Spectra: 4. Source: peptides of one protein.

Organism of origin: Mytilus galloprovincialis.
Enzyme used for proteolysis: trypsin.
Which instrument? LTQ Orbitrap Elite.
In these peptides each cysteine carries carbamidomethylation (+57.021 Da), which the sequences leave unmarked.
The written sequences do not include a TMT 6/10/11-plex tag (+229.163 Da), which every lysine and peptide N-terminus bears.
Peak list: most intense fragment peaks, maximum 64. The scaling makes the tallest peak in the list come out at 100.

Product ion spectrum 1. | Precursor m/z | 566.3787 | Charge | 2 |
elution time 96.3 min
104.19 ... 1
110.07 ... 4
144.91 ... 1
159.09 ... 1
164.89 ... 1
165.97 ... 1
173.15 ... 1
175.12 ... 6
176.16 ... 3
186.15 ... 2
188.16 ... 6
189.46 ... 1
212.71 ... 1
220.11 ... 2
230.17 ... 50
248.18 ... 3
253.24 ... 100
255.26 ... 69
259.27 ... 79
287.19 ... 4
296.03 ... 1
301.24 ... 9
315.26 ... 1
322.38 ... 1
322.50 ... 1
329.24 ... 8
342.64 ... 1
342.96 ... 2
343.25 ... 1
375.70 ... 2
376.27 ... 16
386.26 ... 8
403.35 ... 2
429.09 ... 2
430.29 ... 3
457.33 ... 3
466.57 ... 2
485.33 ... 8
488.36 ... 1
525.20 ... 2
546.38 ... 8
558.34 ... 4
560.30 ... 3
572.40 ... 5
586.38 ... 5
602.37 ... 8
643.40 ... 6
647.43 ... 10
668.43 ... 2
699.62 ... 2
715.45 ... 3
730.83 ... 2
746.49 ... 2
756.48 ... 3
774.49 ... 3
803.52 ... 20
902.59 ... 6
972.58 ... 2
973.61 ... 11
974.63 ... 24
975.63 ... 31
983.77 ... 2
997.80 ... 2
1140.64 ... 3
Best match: VGVTGLK (confident)
Fragment ions:
ion	m/z
cleaved tag	230.17
a1	301.24
b1	329.24
y1	376.27
b2	386.26
a3	457.33
b3	485.33
y3	546.38
b4	586.38
b5	643.40
y4	647.43
y5	746.49
b6	756.48
y6	803.52

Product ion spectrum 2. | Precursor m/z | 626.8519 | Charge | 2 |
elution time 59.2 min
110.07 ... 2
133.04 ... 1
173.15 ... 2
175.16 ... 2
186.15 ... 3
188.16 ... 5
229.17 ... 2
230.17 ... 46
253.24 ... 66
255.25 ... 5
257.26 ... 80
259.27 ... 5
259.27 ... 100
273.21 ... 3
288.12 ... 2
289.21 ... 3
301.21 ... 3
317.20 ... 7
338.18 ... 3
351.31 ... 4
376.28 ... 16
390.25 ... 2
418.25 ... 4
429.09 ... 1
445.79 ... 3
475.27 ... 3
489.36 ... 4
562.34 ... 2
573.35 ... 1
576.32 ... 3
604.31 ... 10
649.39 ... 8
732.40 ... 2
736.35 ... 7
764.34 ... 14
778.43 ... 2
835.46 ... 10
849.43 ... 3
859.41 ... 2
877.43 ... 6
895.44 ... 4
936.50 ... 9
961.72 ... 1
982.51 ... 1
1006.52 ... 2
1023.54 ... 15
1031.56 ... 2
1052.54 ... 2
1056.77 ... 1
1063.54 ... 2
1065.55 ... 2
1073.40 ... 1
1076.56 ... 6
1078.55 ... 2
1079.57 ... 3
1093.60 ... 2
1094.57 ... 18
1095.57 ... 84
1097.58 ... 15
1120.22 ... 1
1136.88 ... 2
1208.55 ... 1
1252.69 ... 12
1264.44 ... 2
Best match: STGECLK (confident)
Fragment ions:
ion	m/z
immonium C(cam)	133.04
cleaved tag	230.17
a1	289.21
b1	317.20
y1	376.28
a2	390.25
b2	418.25
b3	475.27
y2	489.36
a4	576.32
b4	604.31
y3	649.39
a5	736.35
b5	764.34
y4	778.43
y5	835.46
a6	849.43
b6	877.43
y6	936.50
parent	1252.69

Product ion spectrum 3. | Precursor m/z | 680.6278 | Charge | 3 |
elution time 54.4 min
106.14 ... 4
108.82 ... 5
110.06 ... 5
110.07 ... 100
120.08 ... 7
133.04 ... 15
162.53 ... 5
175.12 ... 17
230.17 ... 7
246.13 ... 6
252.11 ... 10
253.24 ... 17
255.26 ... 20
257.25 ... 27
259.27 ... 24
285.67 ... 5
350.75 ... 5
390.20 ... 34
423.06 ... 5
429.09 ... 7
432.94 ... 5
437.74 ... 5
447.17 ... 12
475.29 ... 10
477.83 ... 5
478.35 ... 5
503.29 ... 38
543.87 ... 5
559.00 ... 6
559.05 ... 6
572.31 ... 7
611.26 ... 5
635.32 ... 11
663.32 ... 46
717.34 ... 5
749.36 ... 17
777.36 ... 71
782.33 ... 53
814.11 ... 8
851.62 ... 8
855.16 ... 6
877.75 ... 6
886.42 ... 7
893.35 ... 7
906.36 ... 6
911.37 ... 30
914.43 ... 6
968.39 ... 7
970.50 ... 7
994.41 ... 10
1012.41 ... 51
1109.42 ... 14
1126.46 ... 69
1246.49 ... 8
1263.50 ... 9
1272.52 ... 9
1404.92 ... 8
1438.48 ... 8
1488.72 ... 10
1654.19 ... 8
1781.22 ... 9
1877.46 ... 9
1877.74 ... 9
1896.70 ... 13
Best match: CICNHNTEGNFCER (confident)
Fragment ions:
ion	m/z
immonium H	110.07
immonium F	120.08
immonium C(cam)	133.04
y1	175.12
cleaved tag	230.17
internal NH	252.11
b1	390.20
y3-NH3	447.17
a2	475.29
b2	503.29
y4	611.26
a3	635.32
b3	663.32
b4	777.36
y6	782.33
y7-H2O	893.35
y7	911.37
y8-H2O	994.41
y8	1012.41
y9-NH3	1109.42
y9	1126.46
y10-NH3	1246.49

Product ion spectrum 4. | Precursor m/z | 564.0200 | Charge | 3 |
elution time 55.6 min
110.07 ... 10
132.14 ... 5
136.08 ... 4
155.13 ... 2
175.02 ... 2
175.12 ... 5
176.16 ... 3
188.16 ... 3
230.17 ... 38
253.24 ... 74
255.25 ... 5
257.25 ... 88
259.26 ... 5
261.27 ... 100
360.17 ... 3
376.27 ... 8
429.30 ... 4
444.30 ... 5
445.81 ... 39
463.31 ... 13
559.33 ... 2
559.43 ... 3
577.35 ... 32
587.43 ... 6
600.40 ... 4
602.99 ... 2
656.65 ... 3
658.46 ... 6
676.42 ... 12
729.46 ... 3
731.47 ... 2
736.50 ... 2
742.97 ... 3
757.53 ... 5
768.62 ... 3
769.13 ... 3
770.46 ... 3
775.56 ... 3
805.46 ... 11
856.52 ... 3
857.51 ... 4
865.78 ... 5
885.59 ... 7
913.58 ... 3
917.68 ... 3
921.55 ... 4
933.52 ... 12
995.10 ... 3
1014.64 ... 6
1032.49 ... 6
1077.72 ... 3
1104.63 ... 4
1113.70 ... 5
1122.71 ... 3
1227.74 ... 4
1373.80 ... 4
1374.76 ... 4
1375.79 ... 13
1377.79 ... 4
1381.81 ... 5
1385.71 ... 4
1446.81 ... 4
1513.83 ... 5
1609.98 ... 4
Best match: KAVQEVNSK (confident)
Fragment ions:
ion	m/z
cleaved tag	230.17
y1	376.27
y2	463.31
y3-H2O	559.33
a1	559.43
y3	577.35
b1	587.43
b2	658.46
y4	676.42
b3	757.53
y5	805.46
b4	885.59
y6	933.52
b5	1014.64
b6	1113.70
b7	1227.74

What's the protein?
Laminin, gamma 1 (MGAL_10B079776, A0A8B6GPC6).